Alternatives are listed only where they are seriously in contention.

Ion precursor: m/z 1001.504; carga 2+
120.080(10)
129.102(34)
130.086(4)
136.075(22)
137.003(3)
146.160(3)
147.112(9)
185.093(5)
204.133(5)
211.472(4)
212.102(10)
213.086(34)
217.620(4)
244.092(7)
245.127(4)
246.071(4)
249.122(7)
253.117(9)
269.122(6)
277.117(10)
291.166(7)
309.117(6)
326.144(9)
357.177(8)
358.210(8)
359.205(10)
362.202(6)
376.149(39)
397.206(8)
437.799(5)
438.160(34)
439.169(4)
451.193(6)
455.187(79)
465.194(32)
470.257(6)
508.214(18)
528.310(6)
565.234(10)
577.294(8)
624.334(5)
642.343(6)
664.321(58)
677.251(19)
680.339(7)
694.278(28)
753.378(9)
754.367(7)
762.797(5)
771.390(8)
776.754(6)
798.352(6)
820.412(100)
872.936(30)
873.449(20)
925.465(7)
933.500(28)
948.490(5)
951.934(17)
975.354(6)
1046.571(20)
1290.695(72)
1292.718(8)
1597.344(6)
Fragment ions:
120.080  Imm-F
129.102  y1-H2O
130.086  y1-NH3
147.112  y1
204.133  y2
212.102  int. PN
244.092  int. GGE
245.127  int. PF
269.122  int. PNG
291.166  y3
326.144  int. PNGG
358.210  int. PFL
362.202  y4
451.193  b4-NH3
455.187  int. PNGGE
508.214  b5-NH3
565.234  b6-NH3
577.294  y7
664.321  y8
694.278  b7-NH3
820.412  y10
872.936  y19^2+
933.500  y11
1046.571  y12
1290.695  y14
Ranked matches:
1. QQPNGGEPFLIGVSGGTASGK at M+1 (probable)
Modifications: none
Chemical formula: C86H137N25O30
Intensity explained: 59%
Bond coverage: 11 of 20
Protein match: Uridine-cytidine kinase 2 (UCK2, Q9BZX2)
Position in protein: 13-33
Observed mass: 2000.993 Da (M+1 peak)

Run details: Taxonomy: Homo sapiens. For these spectra the fragmentation method was HCD.